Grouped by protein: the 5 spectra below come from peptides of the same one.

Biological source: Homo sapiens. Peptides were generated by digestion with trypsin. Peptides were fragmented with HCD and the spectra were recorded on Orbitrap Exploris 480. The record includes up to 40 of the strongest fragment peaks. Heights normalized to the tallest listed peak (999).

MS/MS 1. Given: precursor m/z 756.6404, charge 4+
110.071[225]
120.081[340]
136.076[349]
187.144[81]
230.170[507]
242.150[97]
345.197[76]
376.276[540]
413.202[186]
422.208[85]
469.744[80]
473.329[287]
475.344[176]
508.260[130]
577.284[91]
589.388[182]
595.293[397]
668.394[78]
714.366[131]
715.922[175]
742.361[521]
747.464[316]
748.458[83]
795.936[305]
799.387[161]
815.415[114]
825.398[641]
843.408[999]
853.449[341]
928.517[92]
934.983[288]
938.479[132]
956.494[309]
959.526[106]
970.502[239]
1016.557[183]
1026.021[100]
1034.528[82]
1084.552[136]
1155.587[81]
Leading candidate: (tmt)-DYSFTIQAYDC(cam)GK(tmt)GPDGTNVK(tmt) [99%]
Peak labels: 120.08 (imm F), 136.08 (imm Y), 230.17 (whole tag), 242.15 (internal IQ), 345.20 (b1), 376.28 (y1), 475.34 (y2), 508.26 (b2), 577.28 (b3-18), 589.39 (y3), 595.29 (b3), 714.37 (a4), 715.92 (y10(2+)), 742.36 (b4), 795.94 (y11(2+)), 815.42 (a5), 825.40 (b5-18), 843.41 (b5), 853.45 (y12(2+)), 934.98 (y13(2+)), 938.48 (b6-18), 956.49 (b6), 970.50 (y14(2+)), 1016.56 (y8), 1026.02 (y15-17(2+)), 1034.53 (y15(2+)), 1084.55 (b7), 1155.59 (b8)

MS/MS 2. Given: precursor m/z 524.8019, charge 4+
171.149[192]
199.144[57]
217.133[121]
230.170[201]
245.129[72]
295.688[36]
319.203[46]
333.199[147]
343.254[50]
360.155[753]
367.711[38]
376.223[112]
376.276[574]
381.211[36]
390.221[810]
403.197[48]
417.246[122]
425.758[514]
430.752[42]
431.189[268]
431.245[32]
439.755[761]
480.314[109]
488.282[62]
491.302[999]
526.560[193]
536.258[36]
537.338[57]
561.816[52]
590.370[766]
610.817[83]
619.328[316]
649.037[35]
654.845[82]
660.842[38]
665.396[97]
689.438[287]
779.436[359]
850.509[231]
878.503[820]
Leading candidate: (tmt)-IHGQNVPFDAVVVDK(tmt) [99%]
Peak labels: 171.15 (internal VV-28), 199.14 (internal VV), 217.13 (internal PF-28), 230.17 (whole tag), 245.13 (internal PF), 295.69 (y3(2+)), 333.20 (b4(2+)), 343.25 (b1), 360.16 (internal PFD), 376.28 (y1), 390.22 (b5(2+)), 430.75 (b6-18(2+)), 431.19 (internal PFDA), 431.25 (b6-17(2+)), 439.76 (b6(2+)), 480.31 (b2), 488.28 (b7(2+)), 491.30 (y2), 537.34 (b3), 561.82 (b8(2+)), 590.37 (y3), 610.82 (b9-17(2+)), 619.33 (b9(2+)), 654.85 (b10(2+)), 665.40 (b4), 689.44 (y4), 779.44 (b5), 850.51 (a6), 878.50 (b6)

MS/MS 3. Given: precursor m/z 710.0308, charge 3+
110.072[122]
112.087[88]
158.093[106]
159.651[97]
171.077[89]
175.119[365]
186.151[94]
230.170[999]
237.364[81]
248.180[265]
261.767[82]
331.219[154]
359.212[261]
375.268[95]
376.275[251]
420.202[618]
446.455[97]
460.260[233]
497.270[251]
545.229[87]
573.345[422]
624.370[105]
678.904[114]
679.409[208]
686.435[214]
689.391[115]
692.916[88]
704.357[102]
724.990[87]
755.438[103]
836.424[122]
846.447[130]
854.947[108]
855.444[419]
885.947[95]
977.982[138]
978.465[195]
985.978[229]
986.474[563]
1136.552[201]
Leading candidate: (tmt)-ETILC(cam)SSDK(tmt)TDMNR [99%]
Peak labels: 112.09 (imm R-17), 158.09 (y1-17), 175.12 (y1), 230.17 (whole tag), 331.22 (a1), 359.21 (b1), 420.20 (y3), 460.26 (b2), 497.27 (y6(2+)), 573.35 (b3), 686.44 (b4), 704.36 (precursor-17(3+)), 846.45 (b5), 854.95 (b11(2+))

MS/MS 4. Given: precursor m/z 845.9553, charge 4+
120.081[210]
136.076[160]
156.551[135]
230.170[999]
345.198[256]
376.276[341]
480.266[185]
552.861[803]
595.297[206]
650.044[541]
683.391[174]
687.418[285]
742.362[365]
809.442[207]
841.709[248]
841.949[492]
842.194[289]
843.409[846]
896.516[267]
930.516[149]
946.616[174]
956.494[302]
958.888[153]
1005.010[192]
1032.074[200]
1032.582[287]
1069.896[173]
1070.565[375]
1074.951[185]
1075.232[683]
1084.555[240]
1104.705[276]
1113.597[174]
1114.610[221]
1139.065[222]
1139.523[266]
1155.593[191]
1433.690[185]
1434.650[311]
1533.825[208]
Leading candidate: (tmt)-DYSFTIQAYDC(cam)GK(tmt)GPDGTNVK(tmt)K(tmt) [99%]
Peak labels: 120.08 (imm F), 136.08 (imm Y), 230.17 (whole tag), 345.20 (b1), 376.28 (y1), 480.27 (a2), 552.86 (y6(2+)), 595.30 (b3), 650.04 (y12(3+)), 687.42 (y9(2+)), 742.36 (b4), 841.71 (precursor-17(4+)), 843.41 (b5), 956.49 (b6), 1032.07 (y13(2+)), 1032.58 (y13(2+) iso1), 1084.56 (b7), 1104.71 (y6), 1113.60 (y14(2+)), 1139.07 (b16(2+)), 1155.59 (b8), 1433.69 (b10)

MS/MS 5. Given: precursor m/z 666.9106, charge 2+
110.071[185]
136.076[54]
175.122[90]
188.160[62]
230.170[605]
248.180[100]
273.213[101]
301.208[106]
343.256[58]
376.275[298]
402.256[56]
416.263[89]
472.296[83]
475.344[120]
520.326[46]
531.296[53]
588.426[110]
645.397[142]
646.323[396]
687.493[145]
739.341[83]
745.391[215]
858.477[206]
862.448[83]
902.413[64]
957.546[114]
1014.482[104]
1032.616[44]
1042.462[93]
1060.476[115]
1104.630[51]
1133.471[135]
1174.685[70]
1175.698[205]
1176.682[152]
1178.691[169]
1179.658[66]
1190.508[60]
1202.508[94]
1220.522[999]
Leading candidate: (tmt)-ATEDVLVK(tmt) [99%]
Peak labels: 230.17 (whole tag), 273.21 (a1), 301.21 (b1), 376.28 (y1), 402.26 (b2), 475.34 (y2), 531.30 (b3), 588.43 (y3), 646.32 (b4), 687.49 (y4), 745.39 (b5), 858.48 (b6), 957.55 (b7), 1032.62 (y7)

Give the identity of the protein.
Calsyntenin-1 (CLSTN1, O94985).

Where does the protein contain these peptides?
IHGQNVPFDAVVVDK (89-103), DYSFTIQAYDCGKGPDGTNVK (123-143), DYSFTIQAYDCGKGPDGTNVKK (123-144), ATEDVLVK (247-254), ETILCSSDKTDMNR (402-415).

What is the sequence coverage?
6% coverage, from 59 of 981 residues.